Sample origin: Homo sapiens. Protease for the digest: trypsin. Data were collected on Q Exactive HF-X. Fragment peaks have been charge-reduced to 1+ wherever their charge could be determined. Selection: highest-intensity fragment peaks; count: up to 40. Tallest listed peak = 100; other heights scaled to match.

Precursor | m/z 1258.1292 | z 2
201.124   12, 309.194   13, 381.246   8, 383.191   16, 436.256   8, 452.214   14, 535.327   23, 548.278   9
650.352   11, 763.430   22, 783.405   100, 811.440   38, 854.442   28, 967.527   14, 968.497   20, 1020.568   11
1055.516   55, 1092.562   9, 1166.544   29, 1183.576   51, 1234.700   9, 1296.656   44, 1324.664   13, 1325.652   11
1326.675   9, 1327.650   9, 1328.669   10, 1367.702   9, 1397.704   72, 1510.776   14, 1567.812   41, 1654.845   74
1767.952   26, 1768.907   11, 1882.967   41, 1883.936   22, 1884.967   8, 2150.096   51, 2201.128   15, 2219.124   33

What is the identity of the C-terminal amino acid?
Lysine, written K.

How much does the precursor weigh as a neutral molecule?
Using (m/z − 1.00728) × 2, the mass is 2514.244 Da.

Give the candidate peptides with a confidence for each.
VVS(+79.97)PGIDLSGLTLQSNAPSSMMVK(+4.03)
Assignment confidence: almost certain, 99%

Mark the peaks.
381.246 y3 +MVK(+4.03); 783.405 y7; 854.442 y8 +A; 968.497 y9 +N; 1055.516 y10 +S; 1183.576 y11 +Q; 1296.656 y12 +L; 1397.704 y13 +T; 1510.776 y14 +L; 1567.812 y15 +G; 1654.845 y16 +S; 1882.967 y18 +DL; 2150.096 y21 +PGI; 1166.544 y11-NH3; 2219.124 y22-H3PO4; 535.327 b6-H3PO4; 650.352 b7-H3PO4; 763.430 b8-H3PO4; 1020.568 b11-H3PO4; 1234.700 b13-H3PO4; 201.124 int(LS); 383.191 int(PGID)

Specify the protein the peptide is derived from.
Mothers against decapentaplegic homolog 4 (SMAD4, Q13485), residues 136 to 159.

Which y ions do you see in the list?
y3, y7, y8, y9, y10, y11, y12, y13, y14, y15, y16, y18 and y21.